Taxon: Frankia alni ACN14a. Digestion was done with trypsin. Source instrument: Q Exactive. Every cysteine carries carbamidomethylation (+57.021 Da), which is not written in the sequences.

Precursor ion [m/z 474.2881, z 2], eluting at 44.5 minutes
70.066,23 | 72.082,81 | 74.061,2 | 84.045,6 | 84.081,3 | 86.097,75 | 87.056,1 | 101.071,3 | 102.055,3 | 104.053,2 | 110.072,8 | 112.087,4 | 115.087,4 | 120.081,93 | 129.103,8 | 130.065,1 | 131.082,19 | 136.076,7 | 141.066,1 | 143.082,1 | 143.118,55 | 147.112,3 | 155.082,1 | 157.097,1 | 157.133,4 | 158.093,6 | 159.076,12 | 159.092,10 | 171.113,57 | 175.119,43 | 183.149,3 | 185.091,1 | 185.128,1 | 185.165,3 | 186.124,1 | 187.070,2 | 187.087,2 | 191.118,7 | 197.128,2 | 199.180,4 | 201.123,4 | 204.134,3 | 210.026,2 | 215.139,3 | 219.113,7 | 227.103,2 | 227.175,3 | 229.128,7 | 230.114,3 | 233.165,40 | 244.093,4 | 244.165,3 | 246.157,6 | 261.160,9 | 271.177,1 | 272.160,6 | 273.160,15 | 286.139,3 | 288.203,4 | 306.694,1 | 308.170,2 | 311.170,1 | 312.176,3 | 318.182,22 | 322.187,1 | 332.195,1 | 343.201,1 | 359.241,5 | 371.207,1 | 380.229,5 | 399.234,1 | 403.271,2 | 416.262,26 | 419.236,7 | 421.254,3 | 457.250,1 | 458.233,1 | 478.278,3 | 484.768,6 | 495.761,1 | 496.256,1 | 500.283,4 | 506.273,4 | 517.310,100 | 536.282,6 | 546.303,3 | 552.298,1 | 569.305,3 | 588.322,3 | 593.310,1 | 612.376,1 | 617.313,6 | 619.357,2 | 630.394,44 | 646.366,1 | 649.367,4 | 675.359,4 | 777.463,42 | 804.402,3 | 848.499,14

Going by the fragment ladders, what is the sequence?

Precursor: m/z 474.2881; charge: 2+; neutral mass: 946.562 Da.

The y series goes from the C-terminus, and its starting value is water plus a proton (19.018):
y1 175.119: +156.101 = R
y2 246.157: +71.038 = A
y3 359.241: +113.084 = L/I
y4 416.262: +57.021 = G
y5 517.310: +101.048 = T
y6 630.394: +113.084 = L/I
y7 777.463: +147.069 = F
y8 848.499: +71.036 = A
MH+ exceeds the last y ion by 99.07, corresponding to V

Stepping through the b ions from the N-terminus, beginning from a proton (1.007):
b2 171.113: +170.106 = possibly A + V, or G + L/I (order not shown)
b3 318.182: +147.069 = F

This spectrum was matched to VAFITGIAR, which has a computed mass of 946.560 Da. Caveat: nothing in these steps tells L from I.

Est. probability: 99%
Matched peaks: immonium V 72.082; immonium T 74.061; immonium L/I 86.097; immonium R-17 112.087; immonium F 120.081; int(TG-28) 131.082; int(TG-18) 141.066; a2 143.118; int(IA-28) 157.133; y1-17 158.093; int(TG) 159.076; b2 171.113; y1 175.119; int(IA) 185.128; int(AF-28) 191.118; int(IT-18) 197.128; int(IT) 215.139; int(AF) 219.113; y2-17 229.128; int(FI-28) 233.165; y2 246.157; int(FI) 261.160; int(ITG) 272.160; y6-18(2+) 306.694; b3 318.182; int(AFI) 332.195; int(TGIA) 343.201; y3 359.241; y7-18(2+) 380.229; y4-17 399.234; y4 416.262; y5-17 500.283; y5 517.310; y6 630.394; y7 777.463; y8 848.499